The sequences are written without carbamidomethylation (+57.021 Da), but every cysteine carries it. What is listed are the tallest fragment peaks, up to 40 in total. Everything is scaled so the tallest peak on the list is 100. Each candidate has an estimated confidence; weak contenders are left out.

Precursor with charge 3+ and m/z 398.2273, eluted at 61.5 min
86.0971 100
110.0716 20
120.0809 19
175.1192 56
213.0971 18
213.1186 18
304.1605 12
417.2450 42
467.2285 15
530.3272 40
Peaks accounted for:
- 175.1192: y1
- 304.1605: y2
- 417.2450: y3
- 530.3272: y4
- 467.2285: b4
- 86.0971: imm L/I
- 110.0716: imm H
Ranking: {"DIHTPVLLER": "99%"}
Modifications: none
Formula: C53H89N15O16
Error: -0.9 ppm
Bonds covered: 5 of 9
Precursor neutral mass: 1191.660 Da

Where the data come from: The biological source of the sample is Microbacterium sp. LEw-1055. Conditions of this sample: strain: Viu22. Proteolysis was carried out with trypsin. MS/MS acquired on Q Exactive HF.